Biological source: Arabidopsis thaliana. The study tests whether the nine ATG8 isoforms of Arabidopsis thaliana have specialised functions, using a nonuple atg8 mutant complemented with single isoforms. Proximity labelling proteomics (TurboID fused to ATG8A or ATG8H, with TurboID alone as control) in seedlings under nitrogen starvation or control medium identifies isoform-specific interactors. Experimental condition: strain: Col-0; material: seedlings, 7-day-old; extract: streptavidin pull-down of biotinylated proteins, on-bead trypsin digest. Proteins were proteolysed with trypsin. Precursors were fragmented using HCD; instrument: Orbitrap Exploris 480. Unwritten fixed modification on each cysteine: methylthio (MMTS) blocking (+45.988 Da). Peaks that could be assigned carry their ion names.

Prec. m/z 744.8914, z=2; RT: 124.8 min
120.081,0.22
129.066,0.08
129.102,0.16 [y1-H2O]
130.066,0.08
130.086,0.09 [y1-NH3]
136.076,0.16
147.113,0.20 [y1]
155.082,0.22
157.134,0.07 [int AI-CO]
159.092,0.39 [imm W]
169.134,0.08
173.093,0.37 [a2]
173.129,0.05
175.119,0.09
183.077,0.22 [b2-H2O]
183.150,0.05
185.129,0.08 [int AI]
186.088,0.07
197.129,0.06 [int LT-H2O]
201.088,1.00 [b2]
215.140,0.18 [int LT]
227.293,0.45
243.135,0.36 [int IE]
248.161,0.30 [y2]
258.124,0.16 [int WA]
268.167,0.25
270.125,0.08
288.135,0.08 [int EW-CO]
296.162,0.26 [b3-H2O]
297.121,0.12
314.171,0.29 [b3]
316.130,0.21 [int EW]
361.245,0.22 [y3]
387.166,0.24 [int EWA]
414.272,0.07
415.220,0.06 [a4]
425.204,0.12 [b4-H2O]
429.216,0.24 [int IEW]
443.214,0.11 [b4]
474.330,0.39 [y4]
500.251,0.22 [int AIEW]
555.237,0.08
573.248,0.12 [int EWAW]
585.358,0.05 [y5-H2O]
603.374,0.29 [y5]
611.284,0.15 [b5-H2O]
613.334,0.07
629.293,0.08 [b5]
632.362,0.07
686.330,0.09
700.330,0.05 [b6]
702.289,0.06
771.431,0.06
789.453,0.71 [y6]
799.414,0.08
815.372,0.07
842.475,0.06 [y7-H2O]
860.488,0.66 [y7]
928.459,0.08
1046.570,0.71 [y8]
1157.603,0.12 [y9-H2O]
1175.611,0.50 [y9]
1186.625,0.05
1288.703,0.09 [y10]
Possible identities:
  EAIEWAWELLTK - 0.99
Modified residues: none
Chemical formula: C71H105N15O20
Calculated mass: 1487.7660 Da
Precursor mass error: +1.5 ppm
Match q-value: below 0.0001